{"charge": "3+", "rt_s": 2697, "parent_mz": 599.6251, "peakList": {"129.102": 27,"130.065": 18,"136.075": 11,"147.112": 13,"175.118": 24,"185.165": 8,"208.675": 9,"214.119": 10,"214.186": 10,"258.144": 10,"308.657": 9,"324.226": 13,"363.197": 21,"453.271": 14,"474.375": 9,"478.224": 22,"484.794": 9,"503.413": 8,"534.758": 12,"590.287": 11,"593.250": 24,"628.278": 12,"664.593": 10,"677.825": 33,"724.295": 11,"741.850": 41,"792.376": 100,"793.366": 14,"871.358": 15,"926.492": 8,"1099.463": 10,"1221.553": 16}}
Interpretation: GGVTQVRVEFMDDTSR, probability 0.99
Modifications: none; Monoisotopic mass: 1795.8523 Da; Precursor mass error: +0.7 ppm; Explained intensity: 59%; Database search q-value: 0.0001; From protein: 40S ribosomal protein S28 (ASPBRDRAFT_48680, A0A1L9U4Y6); Taxon: Aspergillus brasiliensis; Stretches of unproven order: G1-V3, V6-R7, V8-E9, T14-S15
Peak labels:
y1	175.12
y3	363.20
y4	478.22
y5	593.25
y6	724.30
y7	871.36
y9	1099.46
y11 2+	677.83
y12 2+	741.85
y13 2+	792.38
b3	214.12
b9	926.49
int. GVT	258.14

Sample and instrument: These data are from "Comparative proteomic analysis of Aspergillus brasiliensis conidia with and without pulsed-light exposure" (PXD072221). The sample was taken from Aspergillus brasiliensis CBS 101740. Experimental condition: strain: CBS 101740; material: conidia; treatment: pulsed light; dose: 1.24 J/cm2. Cleavage enzyme: trypsin. Data acquired on Q Exactive HF.